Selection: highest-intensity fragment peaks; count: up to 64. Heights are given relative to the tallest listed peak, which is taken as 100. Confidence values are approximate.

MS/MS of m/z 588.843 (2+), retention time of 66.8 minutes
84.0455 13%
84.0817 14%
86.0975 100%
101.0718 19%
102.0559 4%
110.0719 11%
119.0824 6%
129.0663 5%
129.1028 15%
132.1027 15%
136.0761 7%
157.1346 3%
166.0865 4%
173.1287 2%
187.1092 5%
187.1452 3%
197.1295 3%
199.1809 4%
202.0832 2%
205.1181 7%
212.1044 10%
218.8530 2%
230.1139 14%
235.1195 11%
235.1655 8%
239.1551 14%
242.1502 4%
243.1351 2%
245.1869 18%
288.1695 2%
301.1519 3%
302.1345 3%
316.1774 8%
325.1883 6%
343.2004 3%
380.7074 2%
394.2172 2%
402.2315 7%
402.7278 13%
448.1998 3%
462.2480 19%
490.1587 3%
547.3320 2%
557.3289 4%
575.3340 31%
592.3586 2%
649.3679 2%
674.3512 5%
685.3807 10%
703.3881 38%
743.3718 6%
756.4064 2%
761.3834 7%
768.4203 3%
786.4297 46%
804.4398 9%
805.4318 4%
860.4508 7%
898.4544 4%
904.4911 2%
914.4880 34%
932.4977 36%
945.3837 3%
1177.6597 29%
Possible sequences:
1. HPVQIQTQLL 0.99
PTMs: none
Monoisotopic mass: 1175.6663 Da
Matched intensity: 69%
Cleavages seen: 7 of 9
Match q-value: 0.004
Taxon: Homo sapiens
Explained peaks: 132.1027: y1, 245.1869: y2, 235.1195: b2, 462.2480: b4, 575.3340: b5, 288.1695: b5^2, 703.3881: b6, 804.4398: b7, 402.7278: b7^2, 932.4977: b8, 316.1774: b3-H2O, 685.3807: b6-H2O, 786.4297: b7-H2O, 914.4880: b8-H2O, 197.1295: internal-PV, 212.1044: internal-QT-H2O, 230.1139: internal-QT, 242.1502: internal-QI, 325.1883: internal-PVQ, 343.2004: internal-IQT, 84.0455: imm. Q-NH3, 86.0975: imm. L/I, 101.0718: imm. Q, 110.0719: imm. H

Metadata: The sample material stems from Homo sapiens. Recorded for this sample: extract: MHC class I immunoprecipitated peptides. Prep note: protease digestion skipped. MS instrument: orbitrap.